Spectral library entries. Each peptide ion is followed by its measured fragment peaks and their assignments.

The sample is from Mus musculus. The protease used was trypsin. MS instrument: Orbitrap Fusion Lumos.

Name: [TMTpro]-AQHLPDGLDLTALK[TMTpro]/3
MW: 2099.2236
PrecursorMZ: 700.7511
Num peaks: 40
102.06 9
104.05 5
110.07 52 immonium H
120.08 21
136.08 13
141.83 6
173.15 6
175.12 11
213.09 6 PD internal
222.16 5
230.17 48
251.15 6 HL internal
270.11 10 PDG internal
305.22 32 whole tag
307.19 8
321.19 18 b3²⁺
323.23 6
376.25 10 b1
377.73 6 b4²⁺
388.29 11
451.32 100 y1
472.25 7
493.29 5
498.22 12 PDGLD internal
504.31 42 b2
564.40 17 y2
613.37 11 a3
614.39 11
622.32 5
635.44 9 y3
641.38 32 b3
683.40 10
726.46 9 a4
736.49 10 y4
754.46 21 b4
865.41 6
1245.62 15
1246.61 9
1562.70 6
1758.81 5
Probability: 99%